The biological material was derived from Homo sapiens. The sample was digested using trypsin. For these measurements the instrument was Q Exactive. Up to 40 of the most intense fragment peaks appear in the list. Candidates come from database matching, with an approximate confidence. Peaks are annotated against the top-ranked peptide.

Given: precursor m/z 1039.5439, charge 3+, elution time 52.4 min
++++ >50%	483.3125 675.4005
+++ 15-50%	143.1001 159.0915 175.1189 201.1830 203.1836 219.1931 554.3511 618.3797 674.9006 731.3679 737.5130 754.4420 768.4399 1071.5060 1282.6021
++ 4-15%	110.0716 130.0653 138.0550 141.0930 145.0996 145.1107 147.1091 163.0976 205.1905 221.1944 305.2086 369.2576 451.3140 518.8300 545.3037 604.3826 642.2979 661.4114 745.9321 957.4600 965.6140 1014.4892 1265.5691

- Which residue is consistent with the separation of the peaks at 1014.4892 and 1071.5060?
  The spacing of 57.0168 matches glycine (G), whose residue mass is 57.0215.

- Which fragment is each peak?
  y1 +R = 175.1189; y4 +EQI = 545.3037; y6 +GE = 731.3679; y8 +PE = 957.4600; y9 +G = 1014.4892; y10 +G = 1071.5060; y12 +PN = 1282.6021; b1 +(itraq8)-K(itraq8) = 737.5130; b1++ = 369.2576; b3 +ID = 965.6140; b3++ = 483.3125; b4++ +A = 518.8300; b5++ +A = 554.3511; b6++ +Q = 618.3797; b7++ +N = 675.4005; b8++ +W = 768.4399; y12-NH3 = 1265.5691; W immonium = 159.0915

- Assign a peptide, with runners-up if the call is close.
  (itraq8)-K(itraq8)IDAAQNWLADPNGGPEGEEQIR
Posterior probability: 99%

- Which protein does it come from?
  Vinculin (VCL, P18206), residues 387 to 409.

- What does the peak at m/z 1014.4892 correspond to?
  For m/z 1014.4892, the assignment is y9: the last 9 residues (GPEGEEQIR), charge 1+.

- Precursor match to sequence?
  The calculated m/z comes out at 1039.5455, for an error of -1.6 ppm.

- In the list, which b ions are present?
  b1, b3, b4, b5, b6, b7 and b8.